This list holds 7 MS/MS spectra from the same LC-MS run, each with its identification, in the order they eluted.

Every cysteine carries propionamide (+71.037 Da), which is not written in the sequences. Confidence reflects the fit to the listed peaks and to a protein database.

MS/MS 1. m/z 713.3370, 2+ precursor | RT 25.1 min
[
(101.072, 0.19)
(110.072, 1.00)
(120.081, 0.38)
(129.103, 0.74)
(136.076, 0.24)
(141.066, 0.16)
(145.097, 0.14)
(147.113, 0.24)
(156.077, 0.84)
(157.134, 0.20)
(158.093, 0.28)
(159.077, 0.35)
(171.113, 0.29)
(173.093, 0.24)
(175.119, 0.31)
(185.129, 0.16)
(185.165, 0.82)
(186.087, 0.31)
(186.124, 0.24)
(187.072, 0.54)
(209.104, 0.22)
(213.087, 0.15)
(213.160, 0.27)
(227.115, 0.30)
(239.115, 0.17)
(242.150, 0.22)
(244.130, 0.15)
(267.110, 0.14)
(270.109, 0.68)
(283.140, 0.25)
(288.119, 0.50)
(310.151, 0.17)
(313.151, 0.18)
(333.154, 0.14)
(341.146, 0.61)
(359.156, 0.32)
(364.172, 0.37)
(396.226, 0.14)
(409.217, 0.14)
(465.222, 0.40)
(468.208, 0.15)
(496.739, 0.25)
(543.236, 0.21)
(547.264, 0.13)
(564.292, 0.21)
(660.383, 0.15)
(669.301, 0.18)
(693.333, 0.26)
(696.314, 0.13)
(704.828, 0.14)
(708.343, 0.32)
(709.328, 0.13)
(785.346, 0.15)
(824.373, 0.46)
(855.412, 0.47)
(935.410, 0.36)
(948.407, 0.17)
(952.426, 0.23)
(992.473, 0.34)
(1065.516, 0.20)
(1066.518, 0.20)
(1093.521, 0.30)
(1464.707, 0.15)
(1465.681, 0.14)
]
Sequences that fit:
#1 NAFTHFNQQYR	0.99
PTMs: none
Interpreted peaks: y1 at 175.119, y5 at 708.343, y6 at 855.412, y7 at 992.473, y7++ at 496.739, y8 at 1093.521, y8++ at 547.264, b2 at 186.087, b3 at 333.154, a2 at 158.093, precursor-NH3++ at 704.828, immonium Q at 101.072, immonium H at 110.072, immonium F at 120.081, immonium Y at 136.076

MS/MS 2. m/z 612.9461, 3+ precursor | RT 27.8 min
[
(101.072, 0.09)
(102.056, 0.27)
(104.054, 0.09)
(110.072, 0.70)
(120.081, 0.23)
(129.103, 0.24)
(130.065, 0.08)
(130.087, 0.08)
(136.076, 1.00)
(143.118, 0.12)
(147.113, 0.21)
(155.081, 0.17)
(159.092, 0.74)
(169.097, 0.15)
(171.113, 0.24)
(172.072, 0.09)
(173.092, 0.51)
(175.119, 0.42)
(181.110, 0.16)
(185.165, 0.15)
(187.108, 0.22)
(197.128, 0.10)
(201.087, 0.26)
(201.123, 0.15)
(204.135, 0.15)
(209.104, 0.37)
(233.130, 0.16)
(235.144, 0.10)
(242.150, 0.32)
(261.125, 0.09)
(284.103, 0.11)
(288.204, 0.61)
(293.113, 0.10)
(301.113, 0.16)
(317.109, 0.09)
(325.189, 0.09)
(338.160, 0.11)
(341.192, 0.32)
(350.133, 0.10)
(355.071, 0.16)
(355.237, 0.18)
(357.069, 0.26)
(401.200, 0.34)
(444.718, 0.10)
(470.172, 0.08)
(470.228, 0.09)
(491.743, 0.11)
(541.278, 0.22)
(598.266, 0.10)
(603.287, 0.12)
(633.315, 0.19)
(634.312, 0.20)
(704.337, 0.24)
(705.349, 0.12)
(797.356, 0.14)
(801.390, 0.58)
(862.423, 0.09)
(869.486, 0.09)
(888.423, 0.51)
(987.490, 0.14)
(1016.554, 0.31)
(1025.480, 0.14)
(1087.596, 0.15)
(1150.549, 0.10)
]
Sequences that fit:
#1 AEWNGEYVSPYAEHGK	0.99
PTMs: none
Interpreted peaks: y1 at 147.113, y2 at 204.135, y3 at 341.192, y5 at 541.278, y6 at 704.337, y7 at 801.390, y7++ at 401.200, y8 at 888.423, y8++ at 444.718, y9 at 987.490, y10 at 1150.549, b2 at 201.087, y1-H2O at 129.103, y1-NH3 at 130.087, y2-NH3 at 187.108, a2 at 173.092, internal NG at 172.072, internal PY-CO at 233.130, internal PY at 261.125, internal EY at 293.113, internal NGE at 301.113, internal GEY at 350.133, internal PYAEH at 598.266, immonium E at 102.056, immonium H at 110.072, immonium Y at 136.076, immonium W at 159.092

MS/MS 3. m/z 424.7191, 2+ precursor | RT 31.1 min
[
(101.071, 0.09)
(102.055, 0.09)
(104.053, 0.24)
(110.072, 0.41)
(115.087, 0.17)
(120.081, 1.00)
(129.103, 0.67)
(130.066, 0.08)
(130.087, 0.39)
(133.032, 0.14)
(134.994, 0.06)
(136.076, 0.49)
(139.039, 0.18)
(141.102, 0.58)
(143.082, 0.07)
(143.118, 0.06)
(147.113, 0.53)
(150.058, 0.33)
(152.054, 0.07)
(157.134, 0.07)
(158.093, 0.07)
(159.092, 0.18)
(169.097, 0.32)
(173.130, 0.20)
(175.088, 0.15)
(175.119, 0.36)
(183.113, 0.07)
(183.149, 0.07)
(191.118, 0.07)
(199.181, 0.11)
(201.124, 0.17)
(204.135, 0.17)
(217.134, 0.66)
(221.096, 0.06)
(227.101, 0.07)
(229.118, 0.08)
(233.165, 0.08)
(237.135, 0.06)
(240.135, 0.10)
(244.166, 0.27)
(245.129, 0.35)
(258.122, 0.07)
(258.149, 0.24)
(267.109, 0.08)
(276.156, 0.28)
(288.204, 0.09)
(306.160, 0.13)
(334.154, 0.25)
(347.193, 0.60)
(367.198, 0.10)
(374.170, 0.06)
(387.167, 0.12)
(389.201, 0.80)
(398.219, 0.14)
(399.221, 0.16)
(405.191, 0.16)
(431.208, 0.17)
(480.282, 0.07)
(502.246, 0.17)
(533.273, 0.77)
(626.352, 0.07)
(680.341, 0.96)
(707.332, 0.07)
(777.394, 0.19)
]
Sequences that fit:
#1 APFWAEK	0.99
PTMs: none
Interpreted peaks: y1 at 147.113, y2 at 276.156, y3 at 347.193, y4 at 533.273, y5 at 680.341, y6 at 777.394, y6++ at 389.201, b2 at 169.097, b4 at 502.246, y1-H2O at 129.103, y1-NH3 at 130.087, y2-H2O at 258.149, a2 at 141.102, internal PF-CO at 217.134, internal PF at 245.129, internal WA at 258.122, internal FW-CO at 306.160, internal FW at 334.154, internal WAE at 387.167, internal FWA at 405.191, internal PFW at 431.208, immonium E at 102.055, immonium F at 120.081, immonium W at 159.092

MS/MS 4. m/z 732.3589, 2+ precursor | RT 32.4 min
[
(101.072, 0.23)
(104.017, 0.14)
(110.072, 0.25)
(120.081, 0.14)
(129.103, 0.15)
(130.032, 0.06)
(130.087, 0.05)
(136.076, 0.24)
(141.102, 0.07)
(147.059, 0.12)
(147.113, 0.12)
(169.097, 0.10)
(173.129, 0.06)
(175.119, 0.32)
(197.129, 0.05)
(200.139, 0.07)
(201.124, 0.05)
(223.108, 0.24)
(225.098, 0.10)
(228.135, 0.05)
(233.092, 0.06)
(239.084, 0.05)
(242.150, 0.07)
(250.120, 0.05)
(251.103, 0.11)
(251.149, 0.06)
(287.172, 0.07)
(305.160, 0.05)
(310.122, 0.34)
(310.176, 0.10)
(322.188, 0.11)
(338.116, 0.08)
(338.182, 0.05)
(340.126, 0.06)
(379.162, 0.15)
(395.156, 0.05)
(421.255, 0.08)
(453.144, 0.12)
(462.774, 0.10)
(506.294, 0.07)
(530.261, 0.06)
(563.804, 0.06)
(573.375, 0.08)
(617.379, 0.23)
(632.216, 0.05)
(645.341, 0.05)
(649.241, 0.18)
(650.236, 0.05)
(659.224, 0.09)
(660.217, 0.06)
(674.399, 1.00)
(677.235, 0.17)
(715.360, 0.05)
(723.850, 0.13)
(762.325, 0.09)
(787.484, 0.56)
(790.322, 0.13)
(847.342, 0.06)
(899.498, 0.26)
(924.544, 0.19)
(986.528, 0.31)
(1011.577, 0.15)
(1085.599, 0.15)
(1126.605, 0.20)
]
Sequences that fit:
#1 CYDSHLGPVVFR	0.99
PTMs: only the fixed ones
Interpreted peaks: y1 at 175.119, y2 at 322.188, y3 at 421.255, y5 at 617.379, y6 at 674.399, y7 at 787.484, y8 at 924.544, y8++ at 462.774, y9 at 1011.577, y9++ at 506.294, y10 at 1126.605, y10++ at 563.804, y11++ at 645.341, b2 at 338.116, b3 at 453.144, b5 at 677.235, b6 at 790.322, b7 at 847.342, y2-NH3 at 305.160, b5-H2O at 659.224, a1 at 147.059, a2 at 310.122, a5 at 649.241, a6 at 762.325, precursor-NH3++ at 723.850, internal PV at 197.129, internal SH at 225.098, internal HL at 251.149, internal SHL at 338.182, internal DSH at 340.126, immonium H at 110.072, immonium F at 120.081, immonium Y at 136.076

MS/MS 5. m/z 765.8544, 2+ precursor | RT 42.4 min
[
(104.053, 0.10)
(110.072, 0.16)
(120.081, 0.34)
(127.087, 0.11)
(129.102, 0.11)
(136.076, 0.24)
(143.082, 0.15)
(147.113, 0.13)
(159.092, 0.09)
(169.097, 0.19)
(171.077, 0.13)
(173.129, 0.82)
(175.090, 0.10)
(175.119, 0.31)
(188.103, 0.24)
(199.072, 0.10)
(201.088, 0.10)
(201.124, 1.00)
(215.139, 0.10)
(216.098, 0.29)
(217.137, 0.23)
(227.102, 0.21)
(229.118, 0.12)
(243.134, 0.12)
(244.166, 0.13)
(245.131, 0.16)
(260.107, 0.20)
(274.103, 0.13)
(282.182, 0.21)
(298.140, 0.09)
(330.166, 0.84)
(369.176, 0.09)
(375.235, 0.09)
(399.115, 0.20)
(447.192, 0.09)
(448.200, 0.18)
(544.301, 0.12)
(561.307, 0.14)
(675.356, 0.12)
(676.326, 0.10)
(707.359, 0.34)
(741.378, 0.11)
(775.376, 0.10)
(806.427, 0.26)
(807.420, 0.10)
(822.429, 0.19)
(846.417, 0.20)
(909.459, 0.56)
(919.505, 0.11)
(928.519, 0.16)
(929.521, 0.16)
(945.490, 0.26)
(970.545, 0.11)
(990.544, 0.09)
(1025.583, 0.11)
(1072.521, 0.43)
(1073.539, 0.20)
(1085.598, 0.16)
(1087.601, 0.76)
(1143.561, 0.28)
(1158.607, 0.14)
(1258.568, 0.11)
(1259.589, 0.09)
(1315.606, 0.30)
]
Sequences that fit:
#1 NTGDAYSFNWSIR	0.99
PTMs: none
Interpreted peaks: y1 at 175.119, y3 at 375.235, y5 at 675.356, y6 at 822.429, y7 at 909.459, y8 at 1072.521, y9 at 1143.561, y11 at 1315.606, b2 at 216.098, b2-NH3 at 199.072, a2 at 188.103, internal TGD at 274.103, internal FNW at 448.200, immonium F at 120.081, immonium Y at 136.076, immonium W at 159.092
Likely co-fragmented peptide: SLELPAIVGTSDVTK/2 at m/z 765.43, with y1 at 147.113, b2 at 201.124, b3 at 330.166, y7 at 707.359, y8 at 806.427, y9 at 919.505, y10 at 990.544, y11 at 1087.601

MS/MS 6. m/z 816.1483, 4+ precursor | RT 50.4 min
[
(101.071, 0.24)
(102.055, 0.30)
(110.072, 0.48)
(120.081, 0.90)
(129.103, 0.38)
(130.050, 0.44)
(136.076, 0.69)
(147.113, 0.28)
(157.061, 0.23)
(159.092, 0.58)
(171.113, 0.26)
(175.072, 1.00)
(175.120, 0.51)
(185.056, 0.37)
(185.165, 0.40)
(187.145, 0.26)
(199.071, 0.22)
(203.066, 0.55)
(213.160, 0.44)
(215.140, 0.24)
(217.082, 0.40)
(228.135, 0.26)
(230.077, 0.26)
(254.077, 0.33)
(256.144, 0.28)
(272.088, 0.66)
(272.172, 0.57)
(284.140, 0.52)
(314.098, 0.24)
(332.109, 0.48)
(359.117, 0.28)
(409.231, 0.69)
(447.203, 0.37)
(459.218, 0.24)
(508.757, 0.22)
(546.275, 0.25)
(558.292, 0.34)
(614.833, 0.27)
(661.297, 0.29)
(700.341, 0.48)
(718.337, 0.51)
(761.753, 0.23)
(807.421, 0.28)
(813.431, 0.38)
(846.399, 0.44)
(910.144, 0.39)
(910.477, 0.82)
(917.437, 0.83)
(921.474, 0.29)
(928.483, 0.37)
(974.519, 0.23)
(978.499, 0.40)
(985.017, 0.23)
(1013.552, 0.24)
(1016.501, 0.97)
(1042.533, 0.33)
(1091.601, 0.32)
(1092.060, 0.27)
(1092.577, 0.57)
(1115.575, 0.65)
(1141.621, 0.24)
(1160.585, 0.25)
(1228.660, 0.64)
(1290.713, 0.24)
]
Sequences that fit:
#1 DSSEDPWYVVDKDVANNVLVVAQGHDHPR	0.99
PTMs: none
Interpreted peaks: y1 at 175.120, y2 at 272.172, y3 at 409.231, y6 at 718.337, y7 at 846.399, y8 at 917.437, y8++ at 459.218, y9 at 1016.501, y9++ at 508.757, y10 at 1115.575, y10++ at 558.292, y11 at 1228.660, y11++ at 614.833, y18++ at 985.017, y19++ at 1042.533, y20++ at 1092.060, y21++ at 1141.621, y24+++ at 910.144, b2 at 203.066, b2-H2O at 185.056, b3-H2O at 272.088, a2 at 175.072, internal VA at 171.113, internal VL-CO at 185.165, internal SE-H2O at 199.071, internal VL at 213.160, internal SE at 217.082, internal PW-CO at 256.144, internal PW at 284.140, internal SED-H2O at 314.098, internal SED at 332.109, internal PWY at 447.203, internal PWYV at 546.275, immonium Q at 101.071, immonium E at 102.055, immonium H at 110.072, immonium Y at 136.076, immonium W at 159.092, y24+++ iso1 at 910.477

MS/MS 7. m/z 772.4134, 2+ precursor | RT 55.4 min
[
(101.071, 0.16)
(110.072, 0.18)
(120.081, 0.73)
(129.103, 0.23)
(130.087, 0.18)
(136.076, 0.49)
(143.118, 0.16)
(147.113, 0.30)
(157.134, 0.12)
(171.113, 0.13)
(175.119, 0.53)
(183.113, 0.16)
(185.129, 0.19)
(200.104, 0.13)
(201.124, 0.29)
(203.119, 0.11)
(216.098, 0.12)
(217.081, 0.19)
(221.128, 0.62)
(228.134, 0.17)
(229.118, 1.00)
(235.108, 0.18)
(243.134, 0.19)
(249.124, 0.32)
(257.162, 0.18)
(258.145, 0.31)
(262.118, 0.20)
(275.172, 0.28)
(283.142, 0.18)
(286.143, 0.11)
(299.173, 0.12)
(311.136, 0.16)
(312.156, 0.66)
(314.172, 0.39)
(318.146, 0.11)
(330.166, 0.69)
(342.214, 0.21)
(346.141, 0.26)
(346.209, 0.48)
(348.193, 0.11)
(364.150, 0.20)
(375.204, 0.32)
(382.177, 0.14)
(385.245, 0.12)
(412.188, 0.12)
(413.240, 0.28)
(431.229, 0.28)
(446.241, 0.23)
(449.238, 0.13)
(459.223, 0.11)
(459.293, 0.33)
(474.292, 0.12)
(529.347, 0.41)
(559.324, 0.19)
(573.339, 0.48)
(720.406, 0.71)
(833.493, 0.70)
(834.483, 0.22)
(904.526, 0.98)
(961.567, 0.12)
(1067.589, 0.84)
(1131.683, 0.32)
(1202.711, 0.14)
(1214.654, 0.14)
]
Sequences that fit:
#1 LDTFYALFNLAQK	0.99
PTMs: none
Interpreted peaks: y1 at 147.113, y2 at 275.172, y3 at 346.209, y4 at 459.293, y5 at 573.339, y6 at 720.406, y7 at 833.493, y8 at 904.526, y9 at 1067.589, y10 at 1214.654, b2 at 229.118, b3 at 330.166, y1-H2O at 129.103, y1-NH3 at 130.087, y2-H2O at 257.162, y2-NH3 at 258.145, b3-H2O at 312.156, b4-H2O at 459.223, a2 at 201.124, internal AL-CO at 157.134, internal AL at 185.129, internal AQ at 200.104, internal DT at 217.081, internal TF-CO at 221.128, internal NL at 228.134, internal YA at 235.108, internal TF at 249.124, internal FN at 262.118, internal NLA at 299.173, internal DTF-H2O at 346.141, internal YAL at 348.193, internal DTF at 364.150, internal LFN at 375.204, internal FYA at 382.177, internal TFY at 412.188, internal ALFN at 446.241, immonium Q at 101.071, immonium F at 120.081, immonium Y at 136.076

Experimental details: The proteins underwent trypsin digestion. These spectra were measured on Q Exactive.